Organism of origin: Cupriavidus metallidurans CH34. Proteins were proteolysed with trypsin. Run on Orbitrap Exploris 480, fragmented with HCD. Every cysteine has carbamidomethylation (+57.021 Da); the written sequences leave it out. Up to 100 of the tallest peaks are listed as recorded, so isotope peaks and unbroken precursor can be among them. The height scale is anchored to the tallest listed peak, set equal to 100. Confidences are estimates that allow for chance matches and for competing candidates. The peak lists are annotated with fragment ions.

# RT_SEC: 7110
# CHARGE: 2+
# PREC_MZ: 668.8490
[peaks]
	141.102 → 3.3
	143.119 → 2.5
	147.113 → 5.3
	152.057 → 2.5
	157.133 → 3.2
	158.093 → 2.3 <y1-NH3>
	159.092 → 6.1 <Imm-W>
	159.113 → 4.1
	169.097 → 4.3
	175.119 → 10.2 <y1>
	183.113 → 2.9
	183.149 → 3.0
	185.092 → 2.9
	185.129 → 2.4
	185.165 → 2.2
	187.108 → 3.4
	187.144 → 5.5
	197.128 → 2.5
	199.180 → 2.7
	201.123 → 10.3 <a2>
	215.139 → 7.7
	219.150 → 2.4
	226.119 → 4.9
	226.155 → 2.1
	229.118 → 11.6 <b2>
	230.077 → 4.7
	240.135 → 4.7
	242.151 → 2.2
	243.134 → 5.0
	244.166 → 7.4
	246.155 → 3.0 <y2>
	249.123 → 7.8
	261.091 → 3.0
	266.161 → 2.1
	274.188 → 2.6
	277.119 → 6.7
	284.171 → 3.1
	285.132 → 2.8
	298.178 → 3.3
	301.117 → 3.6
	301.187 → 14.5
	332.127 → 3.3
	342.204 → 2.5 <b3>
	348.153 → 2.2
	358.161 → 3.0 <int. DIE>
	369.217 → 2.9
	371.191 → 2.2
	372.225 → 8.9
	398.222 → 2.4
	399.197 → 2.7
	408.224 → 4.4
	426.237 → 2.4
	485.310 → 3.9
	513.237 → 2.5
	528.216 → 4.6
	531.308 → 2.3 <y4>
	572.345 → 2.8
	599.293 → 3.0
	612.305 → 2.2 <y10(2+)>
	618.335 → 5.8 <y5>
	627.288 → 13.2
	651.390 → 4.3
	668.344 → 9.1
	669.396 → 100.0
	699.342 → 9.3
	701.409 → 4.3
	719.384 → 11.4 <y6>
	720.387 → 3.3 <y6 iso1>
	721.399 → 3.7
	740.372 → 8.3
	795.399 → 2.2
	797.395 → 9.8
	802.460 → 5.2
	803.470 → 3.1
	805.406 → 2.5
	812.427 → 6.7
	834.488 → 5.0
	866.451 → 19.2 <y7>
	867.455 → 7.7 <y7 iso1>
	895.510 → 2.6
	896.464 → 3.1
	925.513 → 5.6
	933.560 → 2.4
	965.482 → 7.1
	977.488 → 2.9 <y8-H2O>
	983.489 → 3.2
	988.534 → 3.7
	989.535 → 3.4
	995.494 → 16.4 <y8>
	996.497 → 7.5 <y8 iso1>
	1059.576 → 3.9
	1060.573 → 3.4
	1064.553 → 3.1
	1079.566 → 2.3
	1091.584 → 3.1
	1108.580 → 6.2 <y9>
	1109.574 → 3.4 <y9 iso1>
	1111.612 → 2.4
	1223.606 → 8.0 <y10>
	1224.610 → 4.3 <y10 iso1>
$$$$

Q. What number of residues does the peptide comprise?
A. Length: 11 residues.

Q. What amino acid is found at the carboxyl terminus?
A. Arginine, R.

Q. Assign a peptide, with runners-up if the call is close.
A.
#1 IDIEFTSWVAR (0.99)
Looks chimeric with: HFDQVIGVSVLLSVDNHK (3+), giving 147.11 -> y1, 284.17 -> y2, 528.22 -> b4, 627.29 -> b5, 699.34 -> y6, 740.37 -> b6, 797.40 -> b7, 812.43 -> y7, 896.46 -> b8, 925.51 -> y8, 983.49 -> b9, 1111.61 -> y10